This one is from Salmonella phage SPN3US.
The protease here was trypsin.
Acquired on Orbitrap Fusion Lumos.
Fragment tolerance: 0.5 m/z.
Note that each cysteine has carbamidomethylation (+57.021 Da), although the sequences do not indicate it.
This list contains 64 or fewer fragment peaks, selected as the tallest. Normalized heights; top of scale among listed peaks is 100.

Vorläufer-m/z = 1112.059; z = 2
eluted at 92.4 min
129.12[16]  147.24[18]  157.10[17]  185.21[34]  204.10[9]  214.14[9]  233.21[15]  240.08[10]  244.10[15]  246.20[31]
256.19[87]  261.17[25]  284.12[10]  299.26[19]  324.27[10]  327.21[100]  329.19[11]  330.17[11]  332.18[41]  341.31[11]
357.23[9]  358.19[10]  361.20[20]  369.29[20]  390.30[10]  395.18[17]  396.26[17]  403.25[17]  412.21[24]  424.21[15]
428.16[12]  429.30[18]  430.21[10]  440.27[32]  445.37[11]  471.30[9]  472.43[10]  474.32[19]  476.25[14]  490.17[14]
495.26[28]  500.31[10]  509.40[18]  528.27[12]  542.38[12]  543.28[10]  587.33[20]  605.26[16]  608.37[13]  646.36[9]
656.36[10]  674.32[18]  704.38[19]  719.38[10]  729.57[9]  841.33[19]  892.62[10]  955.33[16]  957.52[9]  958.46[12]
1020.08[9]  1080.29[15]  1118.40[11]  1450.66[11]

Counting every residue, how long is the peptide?
It contains 20 residues.

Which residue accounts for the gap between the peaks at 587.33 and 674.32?
A gap of 86.99 fits serine (S), residue mass 87.03.

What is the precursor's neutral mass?
With 1.00728 as the proton mass, (m/z − 1.00728) × 2 = 2222.103 Da.

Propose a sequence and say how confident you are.
- ALAALFSVGQFYNHVEDDVK [near certain, 99%]

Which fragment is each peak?
327.21,b4
256.19,b3
185.21,b2
440.27,b5
246.20,y2
412.21,a5
587.33,b6
361.20,y3
299.26,a4
841.33,y7
704.38,y6
147.24,y1
674.32,b7
157.10,a2
129.12,y1-H2O
955.33,y8
605.26,y5
476.25,y4
958.46,b10
1450.66,y12
1118.40,y9
892.62,y15^2+
656.36,b7-H2O
1020.08,y18^2+
646.36,a7